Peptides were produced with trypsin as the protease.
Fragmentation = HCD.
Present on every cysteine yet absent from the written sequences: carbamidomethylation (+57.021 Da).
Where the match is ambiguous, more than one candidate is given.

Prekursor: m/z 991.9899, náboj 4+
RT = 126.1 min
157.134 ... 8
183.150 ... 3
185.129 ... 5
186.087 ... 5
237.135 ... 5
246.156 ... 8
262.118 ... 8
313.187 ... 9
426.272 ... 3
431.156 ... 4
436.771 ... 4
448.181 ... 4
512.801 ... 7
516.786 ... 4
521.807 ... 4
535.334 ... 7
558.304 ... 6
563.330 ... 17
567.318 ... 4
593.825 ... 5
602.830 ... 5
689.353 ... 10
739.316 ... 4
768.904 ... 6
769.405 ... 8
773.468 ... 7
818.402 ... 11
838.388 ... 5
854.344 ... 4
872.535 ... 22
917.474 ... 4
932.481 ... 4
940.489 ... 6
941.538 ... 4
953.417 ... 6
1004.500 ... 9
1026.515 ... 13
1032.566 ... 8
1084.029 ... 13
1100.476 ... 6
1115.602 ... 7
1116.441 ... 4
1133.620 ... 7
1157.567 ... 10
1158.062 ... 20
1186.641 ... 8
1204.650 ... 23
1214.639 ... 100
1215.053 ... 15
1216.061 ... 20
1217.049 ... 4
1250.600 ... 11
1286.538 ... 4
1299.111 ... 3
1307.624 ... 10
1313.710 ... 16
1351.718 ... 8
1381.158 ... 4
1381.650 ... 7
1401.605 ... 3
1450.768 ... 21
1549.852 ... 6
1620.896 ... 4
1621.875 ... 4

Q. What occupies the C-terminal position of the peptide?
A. Residue: arginine (R).

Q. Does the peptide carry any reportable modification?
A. The answer is no.

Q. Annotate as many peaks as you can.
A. a2 = 157.134, b2 = 185.129, int. NA = 186.087, int. VH = 237.135, y2 = 246.156, int. FN = 262.118, b3 = 313.187, b4 = 426.272, b8^2+ = 436.771, int. FNAD = 448.181, b9^2+ = 516.786, a5 = 535.334, b10-H2O^2+ = 558.304, b5 = 563.330, b10^2+ = 567.318, b11-H2O^2+ = 593.825, b11^2+ = 602.830, y6 = 689.353, b14^2+ = 768.904, b14^2+ iso1 = 769.405, b7 = 773.468, y7 = 818.402, b8 = 872.535, y8 = 917.474, y17^2+ = 940.489, y9 = 1004.500, y19^2+ = 1026.515, b9 = 1032.566, y20^2+ = 1084.029, b10-H2O = 1115.602, b10 = 1133.620, y21^2+ = 1157.567, y21^2+ iso1 = 1158.062, b11-H2O = 1186.641, b11 = 1204.650, y11 = 1214.639, y23^2+ = 1250.600, y24-NH3^2+ = 1299.111, y24^2+ = 1307.624, y12 = 1313.710, b12 = 1351.718, y25^2+ = 1381.158, y25^2+ iso1 = 1381.650, y13 = 1450.768, y14 = 1549.852

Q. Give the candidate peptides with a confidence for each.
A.
- AIQLHPLVCTAFNADFDGDQMAVHVPLSVESQVEAR, high, 99%